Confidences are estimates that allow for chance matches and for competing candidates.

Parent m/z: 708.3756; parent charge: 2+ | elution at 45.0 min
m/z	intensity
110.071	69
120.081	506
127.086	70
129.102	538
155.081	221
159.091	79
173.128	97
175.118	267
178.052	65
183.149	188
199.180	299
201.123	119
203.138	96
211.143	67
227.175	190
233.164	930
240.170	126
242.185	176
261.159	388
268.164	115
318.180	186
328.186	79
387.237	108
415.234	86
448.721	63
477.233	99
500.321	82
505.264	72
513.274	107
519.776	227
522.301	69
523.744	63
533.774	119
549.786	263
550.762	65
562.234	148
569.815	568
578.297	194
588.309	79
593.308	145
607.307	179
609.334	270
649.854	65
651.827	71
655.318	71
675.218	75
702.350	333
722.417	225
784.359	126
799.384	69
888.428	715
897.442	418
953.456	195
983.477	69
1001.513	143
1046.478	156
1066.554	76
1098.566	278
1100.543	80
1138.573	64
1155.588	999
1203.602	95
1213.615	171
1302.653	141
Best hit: IFGPIWNRDNIA (confident, 99%)
Mods: none
Molecular formula: C66H98N18O17
Calculated monoisotopic mass: 1414.7357 Da
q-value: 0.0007
Source protein: Glucose-6-phosphate 1-dehydrogenase (G6PD, P11413)
Protein's organism: Homo sapiens
Neutral mass: 1414.737 Da
Specificity: one end was not made by the enzyme
Stretches of unproven order: R8-N10, I11-A12
Peak annotations:
203.138 y2
588.309 y5
702.350 y6
888.428 y7
1001.513 y8
1098.566 y9
549.786 y9++
1155.588 y10
578.297 y10++
1302.653 y11
651.827 y11++
261.159 b2
318.180 b3
415.234 b4
1213.615 b10
607.307 b10++
233.164 a2
387.237 a4
127.086 int(GP-CO)
155.081 int(GP)
183.149 int(PI-CO)
211.143 int(PI)
268.164 int(GPI)
120.081 imm(F)
159.091 imm(W)

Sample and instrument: In terms of species, the sample is from Homo sapiens. Proteolysis: trypsin. Data were collected with HCD fragmentation on Q Exactive.